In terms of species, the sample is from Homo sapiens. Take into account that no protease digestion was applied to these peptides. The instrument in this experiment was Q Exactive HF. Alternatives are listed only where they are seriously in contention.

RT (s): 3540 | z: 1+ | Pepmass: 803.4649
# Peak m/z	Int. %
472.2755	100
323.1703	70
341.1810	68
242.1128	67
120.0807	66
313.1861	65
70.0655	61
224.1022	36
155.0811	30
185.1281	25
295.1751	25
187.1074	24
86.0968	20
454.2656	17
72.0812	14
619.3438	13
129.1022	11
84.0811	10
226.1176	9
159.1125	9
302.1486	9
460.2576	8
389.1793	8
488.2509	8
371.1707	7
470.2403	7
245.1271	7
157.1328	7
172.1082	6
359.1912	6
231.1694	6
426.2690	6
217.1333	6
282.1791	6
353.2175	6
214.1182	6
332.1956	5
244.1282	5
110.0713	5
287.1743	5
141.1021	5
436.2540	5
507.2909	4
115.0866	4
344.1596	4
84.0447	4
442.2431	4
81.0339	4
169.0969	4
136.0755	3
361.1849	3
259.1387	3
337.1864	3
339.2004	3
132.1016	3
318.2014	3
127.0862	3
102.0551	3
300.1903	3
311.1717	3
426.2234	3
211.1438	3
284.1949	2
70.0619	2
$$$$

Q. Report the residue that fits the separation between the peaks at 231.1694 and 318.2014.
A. Observed difference: 87.0320. Matching residue: serine (S). Residue mass: 87.0320.

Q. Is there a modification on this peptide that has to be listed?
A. No, there is none to report.

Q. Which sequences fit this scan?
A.
- LAFPGSVL 98%

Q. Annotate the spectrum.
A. 70.0655 (Imm-P); 72.0812 (Imm-V); 86.0968 (Imm-L/I); 120.0807 (Imm-F); 132.1016 (y1); 157.1328 (a2); 185.1281 (b2); 224.1022 (int PGS-H2O); 226.1176 (int GSV-H2O); 231.1694 (y2); 242.1128 (int PGS); 244.1282 (int GSV); 300.1903 (y3-H2O); 302.1486 (int FPG); 318.2014 (y3); 332.1956 (b3); 341.1810 (int PGSV); 389.1793 (int FPGS); 454.2656 (y5-H2O); 472.2755 (y5); 619.3438 (y6)